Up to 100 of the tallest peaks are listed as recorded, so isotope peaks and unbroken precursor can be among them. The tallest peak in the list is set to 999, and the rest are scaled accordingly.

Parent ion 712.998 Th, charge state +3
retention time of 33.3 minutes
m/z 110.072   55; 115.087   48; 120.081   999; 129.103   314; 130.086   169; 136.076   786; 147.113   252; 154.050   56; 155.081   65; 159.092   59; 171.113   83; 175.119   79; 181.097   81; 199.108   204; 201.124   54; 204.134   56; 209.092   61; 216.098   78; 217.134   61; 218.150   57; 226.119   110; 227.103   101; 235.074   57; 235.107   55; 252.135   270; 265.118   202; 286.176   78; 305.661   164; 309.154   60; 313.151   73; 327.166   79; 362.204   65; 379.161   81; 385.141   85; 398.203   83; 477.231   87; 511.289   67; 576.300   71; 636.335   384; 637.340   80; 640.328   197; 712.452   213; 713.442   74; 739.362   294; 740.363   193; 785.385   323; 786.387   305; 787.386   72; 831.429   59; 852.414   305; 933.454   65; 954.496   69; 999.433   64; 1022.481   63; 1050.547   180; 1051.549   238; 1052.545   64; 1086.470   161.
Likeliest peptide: PQTALEYTFSM(+15.99)SEPQTYK
Confidence: 99%
Alternative assignments: none in contention
PTMs: oxidation on M11 | Calculated mass: 2135.9721 Da | Intensity explained: 65% | Backbone bonds with an ion: 10 of 17 | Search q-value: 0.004 | From protein: Sodium/potassium-transporting ATPase subunit beta-3 (Atp1b3, P97370) | Measured neutral mass: 2135.972 Da
Ions assigned: imm(F) at 120.08, y1-H2O at 129.10, y1-NH3 at 130.09, imm(Y) at 136.08, y1 at 147.11, int(EP-CO) at 199.11, b2-NH3 at 209.09, b2 at 226.12, int(EP) at 227.10, int(SM(+15.99)) at 235.07, int(FS) at 235.11, int(YT) at 265.12, int(TAL) at 286.18, b3-H2O at 309.15, b3 at 327.17, b4 at 398.20, int(ALEY) at 477.23, b5 at 511.29, y5 at 636.34, y5 M+1 at 637.34, b6 at 640.33, b7-H2O at 785.39, b7-H2O M+1 at 786.39, b7-H2O M+2 at 787.39, y7 at 852.41, y8 at 999.43, y9-CH4SO at 1022.48, y9 at 1086.47

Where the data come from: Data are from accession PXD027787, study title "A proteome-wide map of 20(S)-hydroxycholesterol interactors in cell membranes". The analysed material came from Mus musculus. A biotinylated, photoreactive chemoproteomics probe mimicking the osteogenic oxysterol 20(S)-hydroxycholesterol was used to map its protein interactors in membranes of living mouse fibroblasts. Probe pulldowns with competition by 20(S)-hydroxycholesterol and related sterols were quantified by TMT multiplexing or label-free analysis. Experimental condition: strain: NIH3T3; material: cell lysate; extract: biotinylated 20(S)-hydroxycholesterol probe pulldown. The peptides come from proteins digested with trypsin. Fragmentation technique: HCD.